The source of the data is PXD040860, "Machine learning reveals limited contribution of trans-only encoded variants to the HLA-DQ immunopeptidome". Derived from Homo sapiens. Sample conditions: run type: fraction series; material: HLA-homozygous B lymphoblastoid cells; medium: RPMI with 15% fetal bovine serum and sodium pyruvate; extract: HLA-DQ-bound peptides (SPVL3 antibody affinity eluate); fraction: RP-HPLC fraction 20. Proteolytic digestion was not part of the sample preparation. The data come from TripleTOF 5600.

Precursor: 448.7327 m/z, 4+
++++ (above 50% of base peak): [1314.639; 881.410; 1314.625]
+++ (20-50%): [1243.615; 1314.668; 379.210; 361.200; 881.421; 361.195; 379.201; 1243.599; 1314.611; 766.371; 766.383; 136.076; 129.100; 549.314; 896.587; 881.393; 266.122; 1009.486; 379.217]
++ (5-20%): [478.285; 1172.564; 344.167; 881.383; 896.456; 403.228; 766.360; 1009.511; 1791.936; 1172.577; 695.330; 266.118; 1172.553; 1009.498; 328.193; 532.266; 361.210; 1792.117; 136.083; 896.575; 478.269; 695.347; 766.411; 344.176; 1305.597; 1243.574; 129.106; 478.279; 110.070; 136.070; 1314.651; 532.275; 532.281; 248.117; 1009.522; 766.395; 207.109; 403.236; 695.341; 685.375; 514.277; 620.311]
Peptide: HQLVAAYKDAYERDL 0.99
Modified residues: none; Formula: C80H122N22O25; Calculated monoisotopic mass: 1790.8951 Da; Precursor mass error: +3.6 ppm; Intensity explained: 41%; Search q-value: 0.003; Species: Homo sapiens; Measured neutral mass: 1790.902 Da
Matched peaks:
y11: 1314.639
b11-NH3: 1243.615
b3: 379.210
b3-H2O: 361.200
y10: 1243.599
y6: 766.371
b7-NH3: 766.383
imm Y: 136.076
b5: 549.314
y7: 881.393
b2: 266.122
precursor++: 896.456
y3: 403.228
b9-NH3: 1009.511
y9: 1172.553
y8: 1009.498
b4: 478.279
imm H: 110.070
y4: 532.275
b5-NH3: 532.281
b2-H2O: 248.117
y5: 695.341